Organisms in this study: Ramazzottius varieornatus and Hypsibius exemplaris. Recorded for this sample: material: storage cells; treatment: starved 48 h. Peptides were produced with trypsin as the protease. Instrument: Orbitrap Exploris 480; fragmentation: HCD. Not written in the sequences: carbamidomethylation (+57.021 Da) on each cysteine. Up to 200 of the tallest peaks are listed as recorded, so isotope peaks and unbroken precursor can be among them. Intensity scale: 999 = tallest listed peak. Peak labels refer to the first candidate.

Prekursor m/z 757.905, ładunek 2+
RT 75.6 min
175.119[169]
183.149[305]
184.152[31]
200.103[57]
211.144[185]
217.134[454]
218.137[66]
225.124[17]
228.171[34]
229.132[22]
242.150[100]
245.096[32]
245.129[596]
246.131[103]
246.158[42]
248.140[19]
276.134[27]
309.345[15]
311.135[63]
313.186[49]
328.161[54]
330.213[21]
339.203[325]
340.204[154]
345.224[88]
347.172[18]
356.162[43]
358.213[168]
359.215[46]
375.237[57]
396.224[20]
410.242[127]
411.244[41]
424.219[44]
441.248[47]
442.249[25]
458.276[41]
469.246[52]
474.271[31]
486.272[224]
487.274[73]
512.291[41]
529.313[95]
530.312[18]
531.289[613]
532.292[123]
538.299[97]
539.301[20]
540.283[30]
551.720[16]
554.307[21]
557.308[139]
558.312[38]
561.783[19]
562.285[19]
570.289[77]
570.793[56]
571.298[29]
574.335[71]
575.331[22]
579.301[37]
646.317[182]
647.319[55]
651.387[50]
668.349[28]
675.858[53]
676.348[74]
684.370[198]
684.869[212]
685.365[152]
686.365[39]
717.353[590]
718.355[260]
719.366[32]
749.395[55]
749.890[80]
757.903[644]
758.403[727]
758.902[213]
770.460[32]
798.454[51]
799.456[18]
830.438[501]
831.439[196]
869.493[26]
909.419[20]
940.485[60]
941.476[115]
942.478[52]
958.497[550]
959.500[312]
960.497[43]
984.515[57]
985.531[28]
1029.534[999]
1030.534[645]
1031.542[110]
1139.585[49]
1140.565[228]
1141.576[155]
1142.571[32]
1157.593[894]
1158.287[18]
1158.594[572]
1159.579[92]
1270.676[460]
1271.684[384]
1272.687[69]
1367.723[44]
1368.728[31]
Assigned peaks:
m/z 175.119: y1
m/z 246.158: y2
m/z 345.224: y3
m/z 474.271: y4
m/z 531.289: y5
m/z 646.317: y6
m/z 717.353: y7
m/z 830.438: y8
m/z 958.497: y9
m/z 1029.534: y10
m/z 1157.593: y11
m/z 579.301: y11(2+)
m/z 1270.676: y12
m/z 1367.723: y13
m/z 684.370: y13(2+)
m/z 245.129: b2
m/z 358.213: b3
m/z 486.272: b4
m/z 557.308: b5
m/z 798.454: b7
m/z 869.493: b8
m/z 984.515: b9
m/z 229.132: y2-17
m/z 940.485: y9-18
m/z 941.476: y9-17
m/z 1139.585: y11-18
m/z 1140.565: y11-17
m/z 570.289: y11-18(2+)
m/z 675.858: y13-17(2+)
m/z 469.246: b4-17
m/z 540.283: b5-17
m/z 217.134: a2
m/z 458.276: a4
m/z 529.313: a5
m/z 770.460: a7
m/z 749.395: parent-17(2+)
m/z 757.903: parent(2+)
m/z 183.149: int(PI-28)
m/z 200.103: int(QA)
m/z 211.144: int(PI)
m/z 242.150: int(IQ)
m/z 313.186: int(IQA)
m/z 328.161: int(QAQ)
m/z 339.203: int(PIQ)
m/z 410.242: int(PIQA)
m/z 441.248: int(IQAQ)
m/z 538.299: int(PIQAQ)
m/z 651.387: int(PIQAQI)
m/z 184.152: int(PI-28)+i
m/z 218.137: a2+i
m/z 246.131: b2+i
m/z 340.204: int(PIQ)+i
m/z 359.215: b3+i
m/z 411.244: int(PIQA)+i
m/z 442.249: int(IQAQ)+i
m/z 487.274: b4+i
m/z 530.312: a5+i
m/z 532.292: y5+i
m/z 539.301: int(PIQAQ)+i
m/z 558.312: b5+i
m/z 570.793: y11-18(2+)+i
m/z 571.298: y11-18(2+)+2i
m/z 647.319: y6+i
m/z 684.869: y13(2+)+i
m/z 685.365: y13(2+)+2i
m/z 718.355: y7+i
m/z 749.890: parent-17(2+)+i
m/z 758.403: parent(2+)+i
m/z 758.902: parent(2+)+2i
m/z 799.456: b7+i
m/z 831.439: y8+i
m/z 942.478: y9-17+i
m/z 959.500: y9+i
m/z 960.497: y9+2i
m/z 1030.534: y10+i
m/z 1031.542: y10+2i
m/z 1141.576: y11-17+i
m/z 1142.571: y11-17+2i
m/z 1158.594: y11+i
m/z 1271.684: y12+i
m/z 1272.687: y12+2i
m/z 1368.728: y13+i
Likeliest peptide: FPIQAQIADGEVAR - 0.99
Modifications: none
Elemental formula: C67H107N19O21
Monoisotopic mass: 1513.7889 Da
Intensity explained: 94%
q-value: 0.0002
Protein: Vitellogenin domain-containing protein (RvY_01091-1, A0A1D1UL60)
Protein's organism: Ramazzottius varieornatus
Order not shown by the fragments: none